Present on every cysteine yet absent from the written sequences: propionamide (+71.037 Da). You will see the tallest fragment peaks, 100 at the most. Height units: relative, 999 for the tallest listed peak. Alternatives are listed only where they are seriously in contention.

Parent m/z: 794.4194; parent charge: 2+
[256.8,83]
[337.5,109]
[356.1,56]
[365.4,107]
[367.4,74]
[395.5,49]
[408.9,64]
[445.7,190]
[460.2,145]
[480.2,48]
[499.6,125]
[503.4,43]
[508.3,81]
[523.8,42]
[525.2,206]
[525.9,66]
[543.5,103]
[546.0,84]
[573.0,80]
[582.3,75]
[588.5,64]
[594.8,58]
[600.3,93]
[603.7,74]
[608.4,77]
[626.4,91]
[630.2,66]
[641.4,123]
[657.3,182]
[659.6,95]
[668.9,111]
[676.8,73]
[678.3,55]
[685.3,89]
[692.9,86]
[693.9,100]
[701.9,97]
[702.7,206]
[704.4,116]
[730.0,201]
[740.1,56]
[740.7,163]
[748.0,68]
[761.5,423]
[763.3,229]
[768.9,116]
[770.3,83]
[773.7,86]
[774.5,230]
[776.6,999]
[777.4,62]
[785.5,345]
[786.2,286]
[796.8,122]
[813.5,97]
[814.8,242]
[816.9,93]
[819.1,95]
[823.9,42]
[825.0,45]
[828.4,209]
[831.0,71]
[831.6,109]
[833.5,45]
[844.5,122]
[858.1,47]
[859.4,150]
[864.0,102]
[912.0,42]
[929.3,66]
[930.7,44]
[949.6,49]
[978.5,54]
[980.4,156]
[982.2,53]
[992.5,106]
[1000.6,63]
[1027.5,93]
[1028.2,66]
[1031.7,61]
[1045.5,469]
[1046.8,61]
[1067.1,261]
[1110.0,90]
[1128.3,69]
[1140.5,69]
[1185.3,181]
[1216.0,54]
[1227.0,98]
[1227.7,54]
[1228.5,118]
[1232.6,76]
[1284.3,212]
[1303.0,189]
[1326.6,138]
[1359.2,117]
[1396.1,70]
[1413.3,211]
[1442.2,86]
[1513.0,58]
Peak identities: y4+ (460.2), b6-H2O+ (525.2), b6+ (543.5), b7-H2O+ (582.3), y5+ (588.5), b7+ (600.3), y12++ (608.4), y7+ (774.5), p-H2O++ (785.5), b10+ (929.3), b11+ (1000.6), y10-H2O+ (1027.5), y10+ (1045.5), y11-H2O+ (1140.5)
Match: ALTSGIGTLDAQGVER (99%)
PTMs: none
Formula: C66H114N20O25
Calculated monoisotopic mass: 1586.8264 Da
Mass error: -1.4 ppm
Explained intensity: 17%
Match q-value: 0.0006
Taxon: Desulfovibrio falkowii
Precursor neutral mass: 1586.824 Da

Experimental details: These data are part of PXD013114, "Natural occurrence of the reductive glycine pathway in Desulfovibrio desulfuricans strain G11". Sampled organism(s): Desulfovibrio falkowii. Conditions of this sample: strain: G11 (DSM 7057); material: cells; medium: heterotrophic (acetate/H2/CO2/sulphate); time: late exponential phase. The proteins were cleaved with trypsin. Precursors were fragmented using CID; instrument: LTQ Orbitrap. Low-resolution MS/MS; allow 0.5 m/z on fragment masses.